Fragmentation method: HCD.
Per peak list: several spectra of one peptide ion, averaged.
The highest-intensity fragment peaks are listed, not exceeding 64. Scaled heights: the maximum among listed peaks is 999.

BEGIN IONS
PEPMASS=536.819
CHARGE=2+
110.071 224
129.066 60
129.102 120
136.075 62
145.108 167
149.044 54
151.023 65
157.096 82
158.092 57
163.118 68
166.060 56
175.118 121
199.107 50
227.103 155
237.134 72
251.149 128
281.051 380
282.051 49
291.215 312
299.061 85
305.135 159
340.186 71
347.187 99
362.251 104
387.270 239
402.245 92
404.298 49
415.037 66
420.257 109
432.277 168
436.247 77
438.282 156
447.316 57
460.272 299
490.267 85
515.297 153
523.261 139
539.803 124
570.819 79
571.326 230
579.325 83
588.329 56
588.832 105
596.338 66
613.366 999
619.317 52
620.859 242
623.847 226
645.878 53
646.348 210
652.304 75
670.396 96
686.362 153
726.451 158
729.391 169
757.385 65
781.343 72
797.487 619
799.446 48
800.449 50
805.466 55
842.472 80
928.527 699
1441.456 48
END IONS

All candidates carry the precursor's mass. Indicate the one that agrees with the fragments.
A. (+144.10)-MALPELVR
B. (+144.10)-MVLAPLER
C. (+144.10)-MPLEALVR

Choose A, (+144.10)-MALPELVR. b and y ions matched to peaks: 9 for A, 2 for B and 5 for C.

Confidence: 99%
Fragment matches:
whole tag: 145.11
y1-NH3: 158.09
y1: 175.12
int. LPE: 340.19
b2: 347.19
y3: 387.27
a3: 432.28
b3: 460.27
y5-NH3: 596.34
y5: 613.37
b5: 686.36
y6: 726.45
y7: 797.49
b6: 799.45
b6 M+1: 800.45